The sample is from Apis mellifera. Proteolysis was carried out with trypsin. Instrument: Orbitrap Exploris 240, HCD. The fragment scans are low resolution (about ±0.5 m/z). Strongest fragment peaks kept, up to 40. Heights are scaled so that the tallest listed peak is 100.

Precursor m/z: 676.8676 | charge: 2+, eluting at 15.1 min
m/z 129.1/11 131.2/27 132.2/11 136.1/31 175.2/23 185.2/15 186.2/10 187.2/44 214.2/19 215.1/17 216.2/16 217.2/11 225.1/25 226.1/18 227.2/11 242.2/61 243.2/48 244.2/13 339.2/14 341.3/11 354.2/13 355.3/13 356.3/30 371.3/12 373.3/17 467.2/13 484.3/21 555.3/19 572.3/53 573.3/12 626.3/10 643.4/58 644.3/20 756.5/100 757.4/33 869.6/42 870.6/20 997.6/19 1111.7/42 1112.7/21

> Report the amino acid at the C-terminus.
Arginine (R).

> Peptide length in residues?
Residues: 12.

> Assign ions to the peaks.
y1 (175.2); a2 (214.2); b2-NH3 (225.1); b2 (242.2); b3-NH3 (339.2); b3 (356.3); b4-NH3 (467.2); b4 (484.3); y5-NH3 (555.3); y5 (572.3); y5 isotope (573.3); y6-NH3 (626.3); y6 (643.4); y6 isotope (644.3); y7 (756.5); y7 isotope (757.4); y8 (869.6); y8 isotope (870.6); y9 (997.6); y10 (1111.7); y10 isotope (1112.7)

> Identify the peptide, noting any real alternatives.
LQNQIIAPNGER - 0.99

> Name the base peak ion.
m/z 756.5, ion y7, the last 7 residues (IAPNGER), charge 1+.

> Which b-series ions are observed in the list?
b2, b3 and b4.

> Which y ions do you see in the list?
y1, y5, y6, y7, y8, y9 and y10.